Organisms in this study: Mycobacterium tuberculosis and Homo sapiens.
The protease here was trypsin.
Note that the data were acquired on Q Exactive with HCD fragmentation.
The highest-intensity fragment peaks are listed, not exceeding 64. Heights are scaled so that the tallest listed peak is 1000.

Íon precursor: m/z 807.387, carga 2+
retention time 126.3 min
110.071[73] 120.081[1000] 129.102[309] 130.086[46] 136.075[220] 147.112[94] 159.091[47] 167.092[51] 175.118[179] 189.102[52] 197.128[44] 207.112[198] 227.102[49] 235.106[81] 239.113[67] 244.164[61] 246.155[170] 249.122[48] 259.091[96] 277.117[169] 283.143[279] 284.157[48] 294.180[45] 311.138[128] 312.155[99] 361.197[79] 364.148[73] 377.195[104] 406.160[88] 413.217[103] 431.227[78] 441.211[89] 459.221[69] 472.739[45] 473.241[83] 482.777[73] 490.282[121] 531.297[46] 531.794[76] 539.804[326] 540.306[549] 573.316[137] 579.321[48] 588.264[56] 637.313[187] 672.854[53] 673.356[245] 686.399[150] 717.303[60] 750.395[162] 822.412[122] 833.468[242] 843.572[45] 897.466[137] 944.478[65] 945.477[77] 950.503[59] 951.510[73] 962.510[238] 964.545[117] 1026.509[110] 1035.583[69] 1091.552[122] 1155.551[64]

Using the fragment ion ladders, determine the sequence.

The 2+ precursor ion, m/z 807.387, has neutral mass 1612.759 Da.

y fragments, read from the C-terminus, starting with one water and one proton (19.018):
y1 175.118: +156.100 = R
y2 246.155: +71.037 = A
y3 377.195: +131.040 = M
y4 490.282: +113.087 = L/I
y5 637.313: +147.031 = M(+15.99)
y6 750.395: +113.082 = L/I
y7 897.466: +147.071 = F
y8 1026.509: +129.043 = E
y9 1155.551: +129.042 = E
From the last y ion to the intact peptide (MH+): 458.22 = unidentified residues

b series (read from the N-terminus; start 1.007, a proton):
b 312.155: +311.148 = unidentified residues
b 459.221: +147.066 = F
b 588.264: +129.043 = E
b 717.303: +129.039 = E

Sequence with mass gaps: {311.148}FEEFLM(ox)LMAR. Read L as L or I.

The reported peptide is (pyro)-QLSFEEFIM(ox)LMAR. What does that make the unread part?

311.148: (pyro)-QLS, 311.148 by calculation
Total: 1612.763 Da calculated, 1612.759 Da from the precursor.

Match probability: 99%
Ions assigned:
ion	m/z
y1 +R	175.118
y2 +A	246.155
y3 +M	377.195
y4 +L	490.282
y5 +M(ox)	637.313
y6 +I	750.395
y7 +F	897.466
y8 +E	1026.509
y9 +E	1155.551
b3 +(pyro)-QLS	312.155
b4 +F	459.221
b5 +E	588.264
b6 +E	717.303
y5-CH4SO	573.316
y6-CH4SO	686.399
y7-CH4SO	833.468
y8-CH4SO	962.510
y9-CH4SO	1091.552
b2-H2O	207.112
b4-H2O	441.211
a2	197.128
a3	284.157
a4	431.227
int SFE	364.148
int FEE	406.160
imm. F	120.081